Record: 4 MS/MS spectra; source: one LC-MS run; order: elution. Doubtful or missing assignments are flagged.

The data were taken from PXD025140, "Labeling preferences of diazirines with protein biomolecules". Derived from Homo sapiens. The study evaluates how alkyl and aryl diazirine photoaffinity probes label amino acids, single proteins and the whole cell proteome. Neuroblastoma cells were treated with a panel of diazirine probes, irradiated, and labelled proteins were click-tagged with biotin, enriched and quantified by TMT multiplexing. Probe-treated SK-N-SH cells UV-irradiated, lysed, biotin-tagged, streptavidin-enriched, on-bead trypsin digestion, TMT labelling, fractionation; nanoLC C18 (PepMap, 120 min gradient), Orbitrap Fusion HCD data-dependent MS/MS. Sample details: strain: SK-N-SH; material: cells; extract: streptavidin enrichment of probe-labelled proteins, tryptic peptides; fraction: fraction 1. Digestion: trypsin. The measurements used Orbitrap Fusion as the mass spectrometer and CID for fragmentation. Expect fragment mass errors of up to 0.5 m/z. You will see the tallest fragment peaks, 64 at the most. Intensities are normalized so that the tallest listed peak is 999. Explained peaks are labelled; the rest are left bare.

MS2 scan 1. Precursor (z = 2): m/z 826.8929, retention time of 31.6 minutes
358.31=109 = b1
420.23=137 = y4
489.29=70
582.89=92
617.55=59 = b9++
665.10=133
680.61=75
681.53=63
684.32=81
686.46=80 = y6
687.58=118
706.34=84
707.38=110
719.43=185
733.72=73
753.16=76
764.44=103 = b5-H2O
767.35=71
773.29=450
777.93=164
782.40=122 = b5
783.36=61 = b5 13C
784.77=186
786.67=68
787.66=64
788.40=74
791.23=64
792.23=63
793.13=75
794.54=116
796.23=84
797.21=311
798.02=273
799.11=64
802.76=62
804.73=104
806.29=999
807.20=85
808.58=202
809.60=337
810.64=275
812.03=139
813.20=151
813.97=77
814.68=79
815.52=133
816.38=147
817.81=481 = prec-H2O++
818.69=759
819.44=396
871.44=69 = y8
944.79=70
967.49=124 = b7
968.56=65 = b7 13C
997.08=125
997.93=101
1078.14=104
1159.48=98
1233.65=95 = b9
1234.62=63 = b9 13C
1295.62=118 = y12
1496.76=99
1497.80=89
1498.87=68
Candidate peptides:
1. [+229.1629]-QSSSYGQHESASR (fairly high)
Backbone bonds with an ion: 4 of 12

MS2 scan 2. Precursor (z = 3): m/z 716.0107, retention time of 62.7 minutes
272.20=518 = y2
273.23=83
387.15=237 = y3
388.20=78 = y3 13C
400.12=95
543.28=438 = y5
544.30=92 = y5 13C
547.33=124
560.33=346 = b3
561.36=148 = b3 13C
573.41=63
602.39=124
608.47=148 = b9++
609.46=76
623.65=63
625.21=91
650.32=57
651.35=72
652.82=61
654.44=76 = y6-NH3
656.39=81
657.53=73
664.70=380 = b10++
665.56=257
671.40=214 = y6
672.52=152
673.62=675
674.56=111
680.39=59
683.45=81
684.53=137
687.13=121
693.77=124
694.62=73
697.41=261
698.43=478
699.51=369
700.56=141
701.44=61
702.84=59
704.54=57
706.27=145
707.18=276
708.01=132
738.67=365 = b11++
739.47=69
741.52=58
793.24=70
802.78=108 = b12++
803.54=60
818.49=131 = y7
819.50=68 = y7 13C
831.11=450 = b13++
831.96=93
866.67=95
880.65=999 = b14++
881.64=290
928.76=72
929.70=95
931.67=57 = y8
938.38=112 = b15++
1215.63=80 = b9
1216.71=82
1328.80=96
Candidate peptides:
1. [+229.1629]-NSEPQDEGELFQGVDPR (high)
Backbone bonds with an ion: 8 of 16

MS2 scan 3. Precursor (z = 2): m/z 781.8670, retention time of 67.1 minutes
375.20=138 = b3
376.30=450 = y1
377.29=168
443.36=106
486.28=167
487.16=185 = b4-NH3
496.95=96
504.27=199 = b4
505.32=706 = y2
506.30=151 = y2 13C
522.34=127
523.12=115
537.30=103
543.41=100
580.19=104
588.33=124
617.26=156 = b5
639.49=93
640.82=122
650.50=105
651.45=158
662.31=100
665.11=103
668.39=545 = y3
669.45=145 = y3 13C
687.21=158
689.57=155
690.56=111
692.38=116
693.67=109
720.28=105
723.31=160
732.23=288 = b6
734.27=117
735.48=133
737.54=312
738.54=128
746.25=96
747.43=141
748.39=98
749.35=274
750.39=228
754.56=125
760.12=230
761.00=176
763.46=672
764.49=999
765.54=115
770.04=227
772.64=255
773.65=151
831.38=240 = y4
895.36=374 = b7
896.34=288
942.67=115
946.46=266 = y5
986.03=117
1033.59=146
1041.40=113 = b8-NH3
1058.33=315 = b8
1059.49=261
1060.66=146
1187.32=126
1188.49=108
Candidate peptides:
1. [+42.0106]-MNSELDYYEK[+229.1629] (high)
Backbone bonds with an ion: 7 of 9

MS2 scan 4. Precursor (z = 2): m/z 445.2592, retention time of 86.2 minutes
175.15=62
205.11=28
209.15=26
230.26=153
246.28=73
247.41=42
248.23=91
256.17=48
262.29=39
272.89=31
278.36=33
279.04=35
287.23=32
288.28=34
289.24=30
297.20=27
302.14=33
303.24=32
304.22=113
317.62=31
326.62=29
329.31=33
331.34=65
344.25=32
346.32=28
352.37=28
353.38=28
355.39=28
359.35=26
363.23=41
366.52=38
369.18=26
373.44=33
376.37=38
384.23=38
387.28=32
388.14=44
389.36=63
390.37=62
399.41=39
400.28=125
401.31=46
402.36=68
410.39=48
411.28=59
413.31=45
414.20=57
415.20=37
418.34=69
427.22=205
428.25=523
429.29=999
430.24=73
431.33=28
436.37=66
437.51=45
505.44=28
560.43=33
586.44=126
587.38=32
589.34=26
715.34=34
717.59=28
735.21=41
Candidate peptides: no reliable match